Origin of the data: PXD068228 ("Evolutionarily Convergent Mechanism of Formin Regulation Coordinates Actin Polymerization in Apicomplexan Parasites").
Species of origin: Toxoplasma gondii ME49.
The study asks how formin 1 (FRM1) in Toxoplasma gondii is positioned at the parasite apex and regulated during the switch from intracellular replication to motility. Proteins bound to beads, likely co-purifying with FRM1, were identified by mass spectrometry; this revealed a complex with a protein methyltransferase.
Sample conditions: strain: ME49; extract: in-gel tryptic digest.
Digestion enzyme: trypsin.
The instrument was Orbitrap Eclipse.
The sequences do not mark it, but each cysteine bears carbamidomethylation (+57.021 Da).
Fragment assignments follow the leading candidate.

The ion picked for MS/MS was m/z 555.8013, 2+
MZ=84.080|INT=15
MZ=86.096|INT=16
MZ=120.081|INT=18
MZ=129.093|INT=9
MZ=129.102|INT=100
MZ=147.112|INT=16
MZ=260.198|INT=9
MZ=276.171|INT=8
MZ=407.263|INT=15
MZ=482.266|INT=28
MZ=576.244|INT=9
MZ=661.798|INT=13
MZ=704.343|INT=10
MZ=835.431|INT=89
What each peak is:
ion	m/z
y1-H2O	129.10
y7	835.43
y8²⁺	482.27
immonium F	120.08
y1	147.11
immonium L/I	86.10
immonium K-NH3	84.08
y3	407.26
b6	704.34
y2	260.20
b2	276.17
Leading candidate: FKGQQDFLK - firm, 99%
Modified residues: none
Molecular formula: C52H79N13O14
Calculated monoisotopic mass: 1109.5869 Da
Error: +1.0 ppm
Intensity explained: 91%
Bond coverage: 5 of 8
Taxon: Toxoplasma gondii
Neutral mass: 1109.588 Da